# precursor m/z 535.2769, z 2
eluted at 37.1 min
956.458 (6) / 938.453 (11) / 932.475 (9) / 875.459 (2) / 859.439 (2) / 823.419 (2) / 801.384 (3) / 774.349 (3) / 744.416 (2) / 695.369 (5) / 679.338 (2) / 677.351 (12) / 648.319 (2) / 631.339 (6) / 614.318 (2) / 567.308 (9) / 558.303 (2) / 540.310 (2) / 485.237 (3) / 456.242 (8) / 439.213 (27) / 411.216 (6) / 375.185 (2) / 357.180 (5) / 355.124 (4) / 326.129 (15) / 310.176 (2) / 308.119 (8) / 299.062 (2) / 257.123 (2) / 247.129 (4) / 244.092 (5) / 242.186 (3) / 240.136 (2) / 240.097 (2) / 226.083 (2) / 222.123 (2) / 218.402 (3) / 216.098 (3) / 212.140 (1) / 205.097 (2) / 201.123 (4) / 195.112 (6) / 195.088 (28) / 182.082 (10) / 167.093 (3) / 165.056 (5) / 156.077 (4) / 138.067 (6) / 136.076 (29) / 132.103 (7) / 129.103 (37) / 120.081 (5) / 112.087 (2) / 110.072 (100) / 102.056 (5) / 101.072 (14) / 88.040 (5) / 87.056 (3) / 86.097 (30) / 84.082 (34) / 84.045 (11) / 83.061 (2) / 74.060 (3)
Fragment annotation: y(1) +L = 132.103, y(2) +D = 247.129, y(3) +Q = 375.185, y(5) +KQ = 631.339, y(6) +L = 744.416, y(7) +M = 875.459, y(8) +G = 932.475, b(2) +HG = 195.088, b(3) +M = 326.129, b(4) +L = 439.213, b(5) +K = 567.308, b(6) +Q = 695.369, b(7) +Q = 823.419, b(8) +D = 938.453, y(3)-H2O = 357.180, y(4)-H2O = 485.237, y(5)-NH3 = 614.318, b(3)-H2O = 308.119, b(6)-H2O = 677.351, a(2) = 167.093, a(4) = 411.216, internal QD-CO = 216.098, internal LK = 242.186, internal QD = 244.092, internal QQ = 257.123, immonium Q-NH3 = 84.045, immonium K-NH3 = 84.082, immonium L/I = 86.097, immonium D = 88.040, immonium Q = 101.072, immonium H = 110.072
Peptide: HGMLKQQDL
Posterior probability: 99%
Modifications: none
Error: +0.6 ppm
Bonds covered: 8 of 8
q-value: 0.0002
Protein: Gametogenetin-binding protein 2 (GGNBP2, Q9H3C7)
Residues: 60-68
Residues the ladder does not order: none

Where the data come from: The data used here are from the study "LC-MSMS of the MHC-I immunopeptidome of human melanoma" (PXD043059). Sample species: Homo sapiens. Conditions of this sample: extract: MHC class I immunoprecipitated peptides. Digestion enzyme: none used. The instrument was orbitrap.